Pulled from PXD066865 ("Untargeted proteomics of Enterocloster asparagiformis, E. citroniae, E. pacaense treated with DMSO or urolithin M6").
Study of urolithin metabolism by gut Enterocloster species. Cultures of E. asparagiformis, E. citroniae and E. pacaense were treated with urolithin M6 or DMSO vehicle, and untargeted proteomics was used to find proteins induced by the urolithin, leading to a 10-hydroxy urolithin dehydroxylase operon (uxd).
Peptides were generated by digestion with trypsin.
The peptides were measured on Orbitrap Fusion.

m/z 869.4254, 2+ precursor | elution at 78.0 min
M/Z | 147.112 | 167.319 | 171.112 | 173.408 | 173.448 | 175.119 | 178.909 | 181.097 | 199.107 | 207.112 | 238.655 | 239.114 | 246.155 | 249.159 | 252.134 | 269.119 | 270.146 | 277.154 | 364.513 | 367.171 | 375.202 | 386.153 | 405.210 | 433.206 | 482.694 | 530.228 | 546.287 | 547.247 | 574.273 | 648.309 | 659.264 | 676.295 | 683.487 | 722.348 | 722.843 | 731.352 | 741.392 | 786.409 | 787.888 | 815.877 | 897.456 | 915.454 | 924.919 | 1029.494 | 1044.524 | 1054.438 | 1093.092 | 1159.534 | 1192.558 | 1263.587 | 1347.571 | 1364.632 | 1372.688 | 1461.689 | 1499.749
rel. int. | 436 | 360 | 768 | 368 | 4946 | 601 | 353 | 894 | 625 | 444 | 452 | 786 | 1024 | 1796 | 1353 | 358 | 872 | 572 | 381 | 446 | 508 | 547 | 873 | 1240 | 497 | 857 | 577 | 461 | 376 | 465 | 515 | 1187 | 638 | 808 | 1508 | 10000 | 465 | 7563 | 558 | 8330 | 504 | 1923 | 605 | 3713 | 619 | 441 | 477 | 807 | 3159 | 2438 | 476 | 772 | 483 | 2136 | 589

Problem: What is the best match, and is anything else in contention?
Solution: YLPTAYNEPTNVEAR
Match confidence: 0.99

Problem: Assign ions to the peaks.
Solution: 731.352 (y13++), 786.409 (y7), 1029.494 (y9), 1192.558 (y10), 1263.587 (y11), 1461.689 (y13), 915.454 (y8), 249.159 (a2), 722.843 (y13-NH3++), 252.134 (int PTA-H2O), 433.206 (int PTAY), 676.295 (int PTAYNE), 246.155 (y2), 181.097 (int PT-H2O), 270.146 (int PTA), 722.348 (y13-H2O++), 1364.632 (y12), 171.112 (int PT-CO), 199.107 (int PT), 175.119 (y1), 546.287 (b5), 277.154 (b2), 787.888 (y14++), 375.202 (y3), 897.456 (y8-H2O), 547.247 (int PTAYN)

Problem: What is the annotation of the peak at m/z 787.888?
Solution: The annotation at m/z 787.888 is y14++, which stands for the last 14 residues (LPTAYNEPTNVEAR), charge 2+.

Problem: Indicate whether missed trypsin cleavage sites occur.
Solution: No missed sites.